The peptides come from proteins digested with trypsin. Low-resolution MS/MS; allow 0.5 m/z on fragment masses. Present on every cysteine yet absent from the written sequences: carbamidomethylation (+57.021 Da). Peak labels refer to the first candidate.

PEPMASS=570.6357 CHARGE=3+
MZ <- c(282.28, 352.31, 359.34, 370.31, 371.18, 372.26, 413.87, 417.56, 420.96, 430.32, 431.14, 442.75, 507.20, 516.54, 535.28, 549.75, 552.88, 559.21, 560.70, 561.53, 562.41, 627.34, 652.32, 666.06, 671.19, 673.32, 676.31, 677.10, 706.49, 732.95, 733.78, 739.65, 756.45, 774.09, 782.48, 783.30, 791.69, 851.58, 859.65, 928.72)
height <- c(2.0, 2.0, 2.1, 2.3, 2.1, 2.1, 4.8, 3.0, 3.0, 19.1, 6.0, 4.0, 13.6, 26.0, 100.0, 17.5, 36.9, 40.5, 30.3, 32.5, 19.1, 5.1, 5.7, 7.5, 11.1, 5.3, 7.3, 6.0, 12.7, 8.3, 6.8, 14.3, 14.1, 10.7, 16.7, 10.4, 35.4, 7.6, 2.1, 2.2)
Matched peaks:
y3 +LVK 359.34
y7 859.65
y7 2+ 430.32
y9 2+ +GD 516.54
y12 2+ +HGD 671.19
y13 2+ +A 706.49
y15 2+ +AV 791.69
b4 370.31
b5 +H 507.20
b9 851.58
b13 2+ 676.31
b14 2+ +L 732.95
b3-NH3 282.28
b4-H2O 352.31
b15 2+ or y15-H2O 2+ 782.48
Proposed peptide: KAVAHGDGDTQRDLVK
Match confidence: 99%
Formula: C71H120N24O25
Theoretical neutral mass: 1708.8856 Da
Mass error: -0.2 ppm
Share of listed intensity explained: 30%
Precursor neutral mass: 1708.885 Da